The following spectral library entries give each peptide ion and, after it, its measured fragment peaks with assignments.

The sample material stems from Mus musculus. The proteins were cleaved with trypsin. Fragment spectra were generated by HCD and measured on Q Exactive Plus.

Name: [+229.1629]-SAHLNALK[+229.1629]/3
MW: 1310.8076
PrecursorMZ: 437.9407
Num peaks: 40
110.07 999 Imm-H
120.08 34
123.08 30
158.09 60 NA-CO internal
175.12 37
176.16 34
183.11 40
186.09 51 NA internal
228.13 84 LN internal
230.17 426 whole tag
248.18 200
249.15 489
254.15 58 b3-H2O++
263.15 670 b3++
289.21 42 a1
299.17 51 LNA internal
305.70 57
317.20 179 b1
319.69 111 b4++
354.20 60
360.24 208 a2
362.72 75
370.23 39 b2-H2O
376.27 794 y1
376.71 404 b5++
377.71 30
388.24 987 b2
389.72 49
412.23 100 b6++
420.04 46
446.27 31
489.36 420 y2
497.30 292 a3
524.32 42
525.30 771 b3
560.39 260 y3
657.41 61 y4-NH3
674.44 243 y4
685.40 61
787.52 33 y5
ID confidence: 0.99